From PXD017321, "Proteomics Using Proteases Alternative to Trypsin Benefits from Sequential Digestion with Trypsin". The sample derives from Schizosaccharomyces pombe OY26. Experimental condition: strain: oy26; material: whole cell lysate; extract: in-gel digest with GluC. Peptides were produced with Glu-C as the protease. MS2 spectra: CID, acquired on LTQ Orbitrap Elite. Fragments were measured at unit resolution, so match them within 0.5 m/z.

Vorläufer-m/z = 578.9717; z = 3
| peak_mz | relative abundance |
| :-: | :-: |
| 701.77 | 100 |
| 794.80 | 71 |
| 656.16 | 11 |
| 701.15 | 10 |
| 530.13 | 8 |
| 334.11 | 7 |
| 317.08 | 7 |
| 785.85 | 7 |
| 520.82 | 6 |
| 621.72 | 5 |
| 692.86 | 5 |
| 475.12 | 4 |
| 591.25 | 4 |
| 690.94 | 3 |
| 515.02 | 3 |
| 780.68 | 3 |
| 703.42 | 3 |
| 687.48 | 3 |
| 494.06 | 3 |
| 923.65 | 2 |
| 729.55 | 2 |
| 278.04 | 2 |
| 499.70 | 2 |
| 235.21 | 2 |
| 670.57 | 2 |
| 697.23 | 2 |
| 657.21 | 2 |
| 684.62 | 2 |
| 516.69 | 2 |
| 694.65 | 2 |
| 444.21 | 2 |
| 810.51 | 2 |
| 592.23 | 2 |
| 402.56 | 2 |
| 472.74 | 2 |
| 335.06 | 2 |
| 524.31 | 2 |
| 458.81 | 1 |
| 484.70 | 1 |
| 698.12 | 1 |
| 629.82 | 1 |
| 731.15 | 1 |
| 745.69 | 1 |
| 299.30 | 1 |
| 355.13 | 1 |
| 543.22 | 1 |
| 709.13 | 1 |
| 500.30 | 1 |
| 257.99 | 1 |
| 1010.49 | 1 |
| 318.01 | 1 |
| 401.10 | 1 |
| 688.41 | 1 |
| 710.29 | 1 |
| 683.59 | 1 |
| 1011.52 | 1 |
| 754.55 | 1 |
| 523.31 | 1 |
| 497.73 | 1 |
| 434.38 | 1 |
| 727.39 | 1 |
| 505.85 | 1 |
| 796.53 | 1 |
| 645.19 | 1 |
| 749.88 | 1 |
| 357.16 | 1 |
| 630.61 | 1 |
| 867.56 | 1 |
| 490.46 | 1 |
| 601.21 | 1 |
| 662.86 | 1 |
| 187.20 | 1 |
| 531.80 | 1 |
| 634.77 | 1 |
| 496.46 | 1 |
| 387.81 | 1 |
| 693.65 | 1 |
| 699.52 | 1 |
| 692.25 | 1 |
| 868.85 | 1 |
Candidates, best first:
* YNLKARVVSLPC[Carbamidomethyl]WE (almost certain)
Mods: carbamidomethylation on C12
Chemical formula: C79H123N21O21S
Monoisotopic mass: 1733.8923 Da
Bonds covered: 5 of 13
Observed mass: 1733.893 Da
Peak annotations:
ion	m/z
b2	278.04
y2	334.11
y3	494.06
b13(3+)	530.13
y4	591.25
y4 iso1	592.23
b12(2+)	701.77
b13(2+)	794.80